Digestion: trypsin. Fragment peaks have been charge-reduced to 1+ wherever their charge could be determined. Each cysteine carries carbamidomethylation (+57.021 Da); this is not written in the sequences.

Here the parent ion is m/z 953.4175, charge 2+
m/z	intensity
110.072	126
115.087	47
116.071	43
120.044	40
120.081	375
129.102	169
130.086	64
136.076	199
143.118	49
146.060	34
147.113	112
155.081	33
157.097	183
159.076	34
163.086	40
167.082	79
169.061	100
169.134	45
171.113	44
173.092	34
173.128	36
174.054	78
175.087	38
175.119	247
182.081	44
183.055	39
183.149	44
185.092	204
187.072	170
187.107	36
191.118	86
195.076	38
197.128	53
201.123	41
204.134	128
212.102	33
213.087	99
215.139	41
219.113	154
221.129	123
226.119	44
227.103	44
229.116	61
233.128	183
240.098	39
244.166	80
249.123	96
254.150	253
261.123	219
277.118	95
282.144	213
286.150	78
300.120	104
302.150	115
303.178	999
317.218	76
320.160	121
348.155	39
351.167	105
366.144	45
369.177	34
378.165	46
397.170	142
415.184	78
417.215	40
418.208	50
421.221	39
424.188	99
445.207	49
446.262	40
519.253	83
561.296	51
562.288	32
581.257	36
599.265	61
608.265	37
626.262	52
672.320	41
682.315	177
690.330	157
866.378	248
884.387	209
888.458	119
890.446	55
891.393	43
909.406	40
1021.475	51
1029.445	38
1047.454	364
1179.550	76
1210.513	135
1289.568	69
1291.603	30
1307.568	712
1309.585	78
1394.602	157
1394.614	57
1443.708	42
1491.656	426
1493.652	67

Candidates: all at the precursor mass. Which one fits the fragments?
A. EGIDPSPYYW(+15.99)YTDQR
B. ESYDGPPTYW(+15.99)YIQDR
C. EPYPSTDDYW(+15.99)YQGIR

A. Matching b and y ions: 14 for A, 2 for B and 2 for C.

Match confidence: 0.90
Annotation:
136.076 Y immonium
143.118 int(GI-CO)
157.097 int(PS-CO)
159.076 a(2)
167.082 int(PS-H2O)
169.061 b(2)-H2O
171.113 int(GI)
175.119 y(1)
185.092 int(PS)
187.072 b(2)
213.087 int(DP)
233.128 int(PY-CO)
261.123 int(PY)
282.144 b(3)-H2O
286.150 y(2)-NH3
300.120 int(DPS)
303.178 y(2)
348.155 int(SPY)
366.144 int(YW(+15.99))
397.170 b(4)-H2O
415.184 b(4)
418.208 y(3)
424.188 int(PYY)
445.207 int(PSPY)
519.253 y(4)
581.257 b(6)-H2O
599.265 b(6)
626.262 int(PYYW(+15.99))
682.315 y(5)
866.378 y(6)-H2O
884.387 y(6)
1029.445 y(7)-H2O
1047.454 y(7)
1210.513 y(8)
1289.568 y(9)-H2O
1307.568 y(9)
1394.602 y(10)
1491.656 y(11)